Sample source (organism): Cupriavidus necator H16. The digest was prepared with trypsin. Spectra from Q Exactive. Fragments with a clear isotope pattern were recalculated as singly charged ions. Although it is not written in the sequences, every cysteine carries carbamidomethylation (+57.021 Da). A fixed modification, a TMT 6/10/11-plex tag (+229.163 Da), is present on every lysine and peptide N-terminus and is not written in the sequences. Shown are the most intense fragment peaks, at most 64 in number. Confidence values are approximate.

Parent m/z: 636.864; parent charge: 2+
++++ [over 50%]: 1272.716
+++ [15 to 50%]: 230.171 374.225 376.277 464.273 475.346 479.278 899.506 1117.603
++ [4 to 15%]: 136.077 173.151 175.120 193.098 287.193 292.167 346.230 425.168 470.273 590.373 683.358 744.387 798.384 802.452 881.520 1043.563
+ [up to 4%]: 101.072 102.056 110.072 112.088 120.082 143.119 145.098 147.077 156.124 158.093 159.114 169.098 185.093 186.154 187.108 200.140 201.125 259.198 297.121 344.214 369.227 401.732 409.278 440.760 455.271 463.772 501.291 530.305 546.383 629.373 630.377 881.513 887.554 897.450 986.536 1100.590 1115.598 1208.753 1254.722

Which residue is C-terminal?
K, lysine.

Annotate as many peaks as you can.
376.277	y1
475.346	y2
590.373	y3
802.452	y5
401.732	y5++
899.506	y6
986.536	y7
287.193	b1
374.225	b2
683.358	b5
798.384	b6
897.450	b7
259.198	a1
346.230	a2
1272.716	prec
425.168	internal-PPDD
230.171	cleaved tag

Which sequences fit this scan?
#1 GSPPDDVK	very high

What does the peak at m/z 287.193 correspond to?
m/z 287.193: b1, the first residue (G), charge 1+.